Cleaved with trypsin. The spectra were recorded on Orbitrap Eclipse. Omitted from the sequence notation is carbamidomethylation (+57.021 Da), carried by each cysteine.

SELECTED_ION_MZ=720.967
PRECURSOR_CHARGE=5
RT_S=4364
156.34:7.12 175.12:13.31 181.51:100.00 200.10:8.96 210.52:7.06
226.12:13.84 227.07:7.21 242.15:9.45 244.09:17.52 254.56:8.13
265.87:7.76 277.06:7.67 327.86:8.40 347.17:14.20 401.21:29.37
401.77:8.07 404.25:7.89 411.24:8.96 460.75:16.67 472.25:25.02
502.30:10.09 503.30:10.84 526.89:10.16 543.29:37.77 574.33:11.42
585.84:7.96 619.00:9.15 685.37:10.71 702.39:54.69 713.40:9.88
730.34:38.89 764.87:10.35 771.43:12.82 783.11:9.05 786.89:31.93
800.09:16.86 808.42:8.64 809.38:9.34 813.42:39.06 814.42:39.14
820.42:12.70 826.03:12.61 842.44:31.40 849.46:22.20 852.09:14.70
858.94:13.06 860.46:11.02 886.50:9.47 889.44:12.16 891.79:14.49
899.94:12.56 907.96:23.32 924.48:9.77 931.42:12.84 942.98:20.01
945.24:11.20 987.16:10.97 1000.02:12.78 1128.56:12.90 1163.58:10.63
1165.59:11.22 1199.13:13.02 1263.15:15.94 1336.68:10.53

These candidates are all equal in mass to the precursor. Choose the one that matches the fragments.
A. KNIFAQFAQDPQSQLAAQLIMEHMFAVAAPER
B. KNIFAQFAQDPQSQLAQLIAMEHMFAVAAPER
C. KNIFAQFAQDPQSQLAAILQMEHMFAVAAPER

B
The counts of b and y ions that match are 17 for A, 19 for B and 17 for C.

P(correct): 0.99
Explained peaks:
702.39	b6
813.42	y22^3
730.34	y13^2
543.29	y5
786.89	y14^2
401.21	y3
472.25	y4
849.46	b7
942.98	y17^2
244.09	int QD
460.75	b8^2
347.17	int FAQ
226.12	b2-NH3
175.12	y1
858.94	b15^2
1128.56	y10
574.33	b5
860.46	y8
987.16	b26^3
503.30	b4
685.37	b6-NH3
1163.58	b10
713.40	y7
242.15	int QL
200.10	int AQ